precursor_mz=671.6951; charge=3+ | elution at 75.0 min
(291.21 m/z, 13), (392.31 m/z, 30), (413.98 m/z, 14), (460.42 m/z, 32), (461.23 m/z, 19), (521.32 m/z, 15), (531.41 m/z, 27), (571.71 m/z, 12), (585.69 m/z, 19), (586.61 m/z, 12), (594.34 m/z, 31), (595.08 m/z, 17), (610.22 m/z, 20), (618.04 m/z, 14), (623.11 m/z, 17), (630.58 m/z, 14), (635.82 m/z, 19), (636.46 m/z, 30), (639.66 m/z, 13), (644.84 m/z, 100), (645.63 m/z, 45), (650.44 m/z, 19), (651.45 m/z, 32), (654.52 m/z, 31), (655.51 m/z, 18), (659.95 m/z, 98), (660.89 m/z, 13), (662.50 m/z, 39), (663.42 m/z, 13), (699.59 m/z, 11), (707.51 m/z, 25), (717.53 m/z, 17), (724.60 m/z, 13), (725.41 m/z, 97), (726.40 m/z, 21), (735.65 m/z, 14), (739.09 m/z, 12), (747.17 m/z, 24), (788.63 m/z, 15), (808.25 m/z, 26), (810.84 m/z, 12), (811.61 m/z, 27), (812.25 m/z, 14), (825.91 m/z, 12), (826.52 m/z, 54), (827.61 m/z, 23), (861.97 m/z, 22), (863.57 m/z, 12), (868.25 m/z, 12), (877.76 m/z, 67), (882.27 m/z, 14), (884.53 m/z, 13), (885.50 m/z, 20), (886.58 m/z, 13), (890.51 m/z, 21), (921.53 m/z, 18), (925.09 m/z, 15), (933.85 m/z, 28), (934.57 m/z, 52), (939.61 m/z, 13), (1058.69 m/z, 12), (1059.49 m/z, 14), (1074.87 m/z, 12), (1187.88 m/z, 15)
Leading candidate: KLPVVWTSYLTGFETGSK
Match probability: 99%
Mods: none
Elemental formula: C95H145N21O27
Monoisotopic mass: 2012.0619 Da
Mass error: +0.8 ppm
Intensity explained: 37%
Residues the ladder does not order: K1-V4, W6-Y9, G12-F13, S17-K18
Identified fragments: 291.21 = y3; 392.31 = y4; 413.98 = y8(2+); 521.32 = y5; 594.34 = b10(2+); 644.84 = b11(2+); 650.44 = y6-H2O; 725.41 = y7; 726.40 = y7 M+1; 739.09 = y13(2+); 747.17 = b13(2+); 788.63 = y14(2+); 811.61 = b14(2+); 826.52 = y8; 827.61 = y8 M+1; 861.97 = b15(2+); 890.51 = b16(2+); 939.61 = y9; 1074.87 = b9; 1187.88 = b10

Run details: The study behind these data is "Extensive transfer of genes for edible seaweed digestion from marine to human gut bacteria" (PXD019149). The sample comes from Bacteroides thetaiotaomicron. Bacteroides thetaiotaomicron strain 3731 was grown on seaweed-derived carrageenan or galactose as the sole carbon source, in triplicate. Soluble, secreted and membrane proteomes were enriched and analysed by LC-MS/MS to find proteins used in seaweed polysaccharide degradation. Sample details: strain: 3731. The enzyme used for digestion was trypsin. Mass spectrometer LTQ Orbitrap Classic, fragmentation CID. Fragments were measured at unit resolution, so match them within 0.5 m/z.